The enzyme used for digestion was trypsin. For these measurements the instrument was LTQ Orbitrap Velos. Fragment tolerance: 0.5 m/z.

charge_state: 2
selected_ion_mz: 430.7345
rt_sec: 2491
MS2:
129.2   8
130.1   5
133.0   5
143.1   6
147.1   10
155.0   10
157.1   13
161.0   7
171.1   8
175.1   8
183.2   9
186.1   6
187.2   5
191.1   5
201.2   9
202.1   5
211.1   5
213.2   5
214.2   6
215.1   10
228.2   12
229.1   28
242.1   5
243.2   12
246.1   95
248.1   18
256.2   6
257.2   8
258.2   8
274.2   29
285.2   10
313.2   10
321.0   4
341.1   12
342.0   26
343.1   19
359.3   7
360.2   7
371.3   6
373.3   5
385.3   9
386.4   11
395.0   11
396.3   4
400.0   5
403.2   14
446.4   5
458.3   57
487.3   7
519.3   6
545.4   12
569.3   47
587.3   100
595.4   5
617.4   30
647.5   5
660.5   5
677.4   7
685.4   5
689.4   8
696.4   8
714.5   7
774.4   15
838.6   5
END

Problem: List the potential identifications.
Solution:
* C(cam)IEPITK - near certain, 98%

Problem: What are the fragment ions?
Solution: 587.3 = y5 | 246.1 = a2 | 458.3 = y4 | 569.3 = y5-H2O | 274.2 = b2 | 248.1 = y2 | 403.2 = b3 | 147.1 = y1 | 385.3 = b3-H2O | 257.2 = b2-NH3 | 129.2 = y1-H2O | 696.4 = b6-H2O | 714.5 = b6 | 256.2 = b2-H2O | 133.0 = a1 | 595.4 = b5-H2O